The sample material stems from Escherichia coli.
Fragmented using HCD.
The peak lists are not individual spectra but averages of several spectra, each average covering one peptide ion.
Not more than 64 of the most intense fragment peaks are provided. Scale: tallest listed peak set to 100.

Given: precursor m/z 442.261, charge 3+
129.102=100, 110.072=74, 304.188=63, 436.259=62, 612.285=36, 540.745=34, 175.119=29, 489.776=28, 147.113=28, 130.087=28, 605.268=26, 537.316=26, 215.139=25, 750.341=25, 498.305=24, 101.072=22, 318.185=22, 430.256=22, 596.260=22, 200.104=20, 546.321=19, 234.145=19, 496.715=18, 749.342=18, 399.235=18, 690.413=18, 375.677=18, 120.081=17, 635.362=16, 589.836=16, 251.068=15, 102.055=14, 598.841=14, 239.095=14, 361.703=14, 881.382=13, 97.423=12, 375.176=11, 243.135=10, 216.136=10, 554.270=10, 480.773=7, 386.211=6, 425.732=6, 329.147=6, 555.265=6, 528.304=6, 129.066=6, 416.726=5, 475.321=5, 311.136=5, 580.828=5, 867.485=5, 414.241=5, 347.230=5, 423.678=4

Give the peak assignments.
129.102: y1-H2O
110.072: imm(H)
436.259: prec-H2O(3+)
489.776: b8(2+)
147.113: y1
130.087: y1-NH3
537.316: b9-H2O(2+)
498.305: b4
101.072: imm(Q)
318.185: b5(2+)
546.321: b9(2+)
234.145: y2
399.235: b3
690.413: y6
635.362: b5
589.836: b10(2+)
102.055: imm(E)
361.703: b6(2+)
216.136: y2-H2O
480.773: b8-H2O(2+)
425.732: b7(2+)
528.304: y9(2+)
416.726: b7-H2O(2+)
475.321: y4
580.828: b10-H2O(2+)
414.241: y7(2+)
347.230: y3

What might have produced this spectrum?
1. LREVHSQKLSK	99%

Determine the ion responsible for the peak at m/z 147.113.
mz=147.113; ion=y1; description=the last residue (K), charge 1+